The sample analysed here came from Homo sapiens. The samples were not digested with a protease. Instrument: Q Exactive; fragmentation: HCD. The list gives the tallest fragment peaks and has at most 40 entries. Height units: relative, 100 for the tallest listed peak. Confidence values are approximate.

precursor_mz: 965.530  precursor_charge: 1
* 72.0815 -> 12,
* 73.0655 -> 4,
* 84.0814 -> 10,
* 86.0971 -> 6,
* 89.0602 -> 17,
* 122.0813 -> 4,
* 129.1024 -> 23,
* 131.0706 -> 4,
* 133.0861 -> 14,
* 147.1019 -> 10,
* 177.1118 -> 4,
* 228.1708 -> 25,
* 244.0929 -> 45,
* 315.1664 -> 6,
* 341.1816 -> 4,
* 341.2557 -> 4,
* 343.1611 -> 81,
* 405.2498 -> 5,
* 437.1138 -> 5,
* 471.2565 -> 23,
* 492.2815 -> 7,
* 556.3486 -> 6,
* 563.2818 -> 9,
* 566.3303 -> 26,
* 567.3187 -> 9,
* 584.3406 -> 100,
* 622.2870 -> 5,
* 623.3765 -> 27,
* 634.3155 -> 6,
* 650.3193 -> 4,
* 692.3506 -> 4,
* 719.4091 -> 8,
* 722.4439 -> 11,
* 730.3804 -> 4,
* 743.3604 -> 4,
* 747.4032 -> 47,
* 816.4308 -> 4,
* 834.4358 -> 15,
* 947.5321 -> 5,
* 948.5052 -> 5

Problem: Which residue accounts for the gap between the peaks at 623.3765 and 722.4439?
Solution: Observed 99.0674, residue mass 99.0684, matched to valine (V).

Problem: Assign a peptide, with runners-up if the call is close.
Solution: {"NEVKIYSL": "firm"}

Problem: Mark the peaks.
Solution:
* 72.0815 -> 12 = Imm-V,
* 73.0655 -> 4 = ?,
* 84.0814 -> 10 = Imm-K-NH3,
* 86.0971 -> 6 = Imm-L/I,
* 89.0602 -> 17 = ?,
* 122.0813 -> 4 = ?,
* 129.1024 -> 23 = ?,
* 131.0706 -> 4 = ?,
* 133.0861 -> 14 = ?,
* 147.1019 -> 10 = ?,
* 177.1118 -> 4 = ?,
* 228.1708 -> 25 = VK internal,
* 244.0929 -> 45 = b2+,
* 315.1664 -> 6 = a3+,
* 341.1816 -> 4 = ?,
* 341.2557 -> 4 = VKI internal,
* 343.1611 -> 81 = b3+,
* 405.2498 -> 5 = KIY internal,
* 437.1138 -> 5 = ?,
* 471.2565 -> 23 = b4+,
* 492.2815 -> 7 = KIYS internal,
* 556.3486 -> 6 = a5+,
* 563.2818 -> 9 = ?,
* 566.3303 -> 26 = b5-H2O+,
* 567.3187 -> 9 = b5-NH3+,
* 584.3406 -> 100 = b5+,
* 622.2870 -> 5 = ?,
* 623.3765 -> 27 = y5+,
* 634.3155 -> 6 = ?,
* 650.3193 -> 4 = ?,
* 692.3506 -> 4 = ?,
* 719.4091 -> 8 = a6+,
* 722.4439 -> 11 = y6+,
* 730.3804 -> 4 = b6-NH3+,
* 743.3604 -> 4 = ?,
* 747.4032 -> 47 = b6+,
* 816.4308 -> 4 = b7-H2O+,
* 834.4358 -> 15 = b7+,
* 947.5321 -> 5 = ?,
* 948.5052 -> 5 = parent-NH3+

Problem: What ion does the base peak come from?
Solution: m/z 584.3406 represents b5+, namely the first 5 residues (NEVKI), charge 1+.

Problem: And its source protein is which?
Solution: Nucleolar protein 10 (NOL10, Q9BSC4), residues 7 to 14.

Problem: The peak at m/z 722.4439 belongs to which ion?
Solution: Assignment for m/z 722.4439: y6+, i.e. the last 6 residues (VKIYSL), charge 1+.

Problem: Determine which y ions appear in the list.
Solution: y5 and y6.